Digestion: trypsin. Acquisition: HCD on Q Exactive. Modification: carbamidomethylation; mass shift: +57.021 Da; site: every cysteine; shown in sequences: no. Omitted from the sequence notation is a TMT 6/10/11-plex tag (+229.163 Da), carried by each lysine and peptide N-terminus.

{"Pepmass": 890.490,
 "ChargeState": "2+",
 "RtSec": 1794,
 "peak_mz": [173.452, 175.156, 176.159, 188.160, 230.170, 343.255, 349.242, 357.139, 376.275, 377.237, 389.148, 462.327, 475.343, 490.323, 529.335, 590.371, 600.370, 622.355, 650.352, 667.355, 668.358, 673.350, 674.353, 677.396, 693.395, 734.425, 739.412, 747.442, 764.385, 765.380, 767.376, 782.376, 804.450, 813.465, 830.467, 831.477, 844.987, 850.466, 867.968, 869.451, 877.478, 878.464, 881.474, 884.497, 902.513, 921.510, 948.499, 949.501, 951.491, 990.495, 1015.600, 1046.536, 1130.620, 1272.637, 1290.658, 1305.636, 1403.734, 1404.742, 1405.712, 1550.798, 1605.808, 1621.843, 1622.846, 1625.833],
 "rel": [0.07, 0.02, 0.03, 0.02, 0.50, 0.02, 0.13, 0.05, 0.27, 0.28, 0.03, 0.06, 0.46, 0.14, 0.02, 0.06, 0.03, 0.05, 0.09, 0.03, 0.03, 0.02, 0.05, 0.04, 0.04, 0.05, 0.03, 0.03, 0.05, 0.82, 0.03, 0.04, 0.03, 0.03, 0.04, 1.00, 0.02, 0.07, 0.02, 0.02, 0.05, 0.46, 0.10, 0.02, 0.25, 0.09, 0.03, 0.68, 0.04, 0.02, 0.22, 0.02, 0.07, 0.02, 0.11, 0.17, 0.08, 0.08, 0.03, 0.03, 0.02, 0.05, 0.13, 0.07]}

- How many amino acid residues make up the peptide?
  The peptide is 12 residues long.

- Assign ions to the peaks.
  y6 (831.477); b4 (765.380); b6 (949.501); cleaved tag (230.170); b5 (878.464); y2 (475.343); b1 (377.237); y1 (376.275); y7 (902.513); y8 (1015.600); b10 (1305.636); b2 (490.323); a1 (349.242); y10 (1290.658); a6 (921.510); b3 (650.352); y11 isotope (1404.742); y11 (1403.734); a5 (850.466); y9 (1130.620); y3 (590.371); a2 (462.327); y5 (734.425); a3 (622.355); internal-PGSD (357.139); y4 (677.396); internal-LCD (389.148); y6-H2O (813.465); y10-H2O (1272.637); y7-H2O (884.497)

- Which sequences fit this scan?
  FLCDLAPGSDVK
Conf.: very high

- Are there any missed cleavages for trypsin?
  No missed sites.